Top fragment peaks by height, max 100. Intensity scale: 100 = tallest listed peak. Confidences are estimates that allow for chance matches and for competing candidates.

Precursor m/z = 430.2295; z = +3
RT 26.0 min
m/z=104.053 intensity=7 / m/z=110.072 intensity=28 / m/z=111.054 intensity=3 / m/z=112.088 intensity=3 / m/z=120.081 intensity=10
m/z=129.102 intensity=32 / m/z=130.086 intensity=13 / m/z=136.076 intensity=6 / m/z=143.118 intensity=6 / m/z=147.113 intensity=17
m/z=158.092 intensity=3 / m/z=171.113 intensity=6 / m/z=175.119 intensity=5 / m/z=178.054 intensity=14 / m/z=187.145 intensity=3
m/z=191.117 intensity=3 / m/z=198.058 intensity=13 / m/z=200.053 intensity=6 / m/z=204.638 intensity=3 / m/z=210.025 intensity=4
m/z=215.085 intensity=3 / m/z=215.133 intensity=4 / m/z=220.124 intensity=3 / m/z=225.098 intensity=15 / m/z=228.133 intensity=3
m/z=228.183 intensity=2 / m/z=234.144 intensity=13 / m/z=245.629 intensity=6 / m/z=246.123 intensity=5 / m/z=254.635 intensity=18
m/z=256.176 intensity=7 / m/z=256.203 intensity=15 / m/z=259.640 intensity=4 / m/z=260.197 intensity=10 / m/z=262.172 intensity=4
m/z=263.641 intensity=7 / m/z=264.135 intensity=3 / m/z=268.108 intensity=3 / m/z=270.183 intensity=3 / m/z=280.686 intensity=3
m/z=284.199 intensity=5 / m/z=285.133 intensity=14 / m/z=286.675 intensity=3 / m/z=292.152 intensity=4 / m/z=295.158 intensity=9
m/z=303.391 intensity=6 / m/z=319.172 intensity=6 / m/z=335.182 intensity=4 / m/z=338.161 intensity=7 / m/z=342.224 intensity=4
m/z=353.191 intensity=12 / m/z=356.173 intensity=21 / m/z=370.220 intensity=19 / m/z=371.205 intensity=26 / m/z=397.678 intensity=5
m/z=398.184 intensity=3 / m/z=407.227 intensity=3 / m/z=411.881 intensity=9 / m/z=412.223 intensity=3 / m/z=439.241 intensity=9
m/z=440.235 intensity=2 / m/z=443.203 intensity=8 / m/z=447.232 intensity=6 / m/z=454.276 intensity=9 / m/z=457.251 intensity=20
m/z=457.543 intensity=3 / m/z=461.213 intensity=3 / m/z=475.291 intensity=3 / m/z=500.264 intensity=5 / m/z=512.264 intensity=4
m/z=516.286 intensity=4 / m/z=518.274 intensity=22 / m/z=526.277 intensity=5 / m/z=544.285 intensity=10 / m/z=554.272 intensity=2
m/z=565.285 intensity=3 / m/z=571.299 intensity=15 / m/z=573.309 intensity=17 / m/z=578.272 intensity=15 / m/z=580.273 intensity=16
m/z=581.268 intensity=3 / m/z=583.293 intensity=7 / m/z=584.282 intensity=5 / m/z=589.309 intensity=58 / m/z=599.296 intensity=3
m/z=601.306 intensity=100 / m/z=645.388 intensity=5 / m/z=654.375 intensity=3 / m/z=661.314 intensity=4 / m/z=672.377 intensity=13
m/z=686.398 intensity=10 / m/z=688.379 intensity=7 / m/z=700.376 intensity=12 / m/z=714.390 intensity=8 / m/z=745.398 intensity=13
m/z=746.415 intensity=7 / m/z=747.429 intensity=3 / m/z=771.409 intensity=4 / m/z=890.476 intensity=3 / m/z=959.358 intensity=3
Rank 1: RVNSSGVAFHSK
How sure: firm, 99%
Chemical formula: C55H89N19O17
Monoisotopic mass: 1287.6684 Da
Precursor mass error: -1.3 ppm
Measured neutral mass: 1287.667 Da
Fragment matches: 147.11 (y1+), 234.14 (y2+), 371.21 (y3+), 518.27 (y4+), 259.64 (y4++), 589.31 (y5+), 295.16 (y5++), 688.38 (y6+), 745.40 (y7+), 256.18 (b2+), 370.22 (b3+), 457.25 (b4+), 544.29 (b5+), 601.31 (b6+), 700.38 (b7+), 771.41 (b8+), 129.10 (y1-H2O+), 130.09 (y1-NH3+), 500.26 (y4-H2O+), 571.30 (y5-H2O+), 120.08 (b2-NH3++), 353.19 (b3-NH3+), 439.24 (b4-H2O+), 220.12 (b4-H2O++), 526.28 (b5-H2O+), 263.64 (b5-H2O++), 264.14 (b5-NH3++), 583.29 (b6-H2O+), 584.28 (b6-NH3+), 292.15 (b6-H2O++), 228.18 (a2+), 342.22 (a3+), 516.29 (a5+), 573.31 (a6+), 672.38 (a7+), 143.12 (VA-CO internal), 171.11 (VA internal), 225.10 (HS internal), 228.13 (GVA internal), 285.13 (FH internal), 356.17 (AFH internal), 443.20 (AFHS internal), 110.07 (immonium H), 112.09 (immonium R-NH3)

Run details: The protease used was trypsin. Which instrument and fragmentation? Q Exactive and HCD.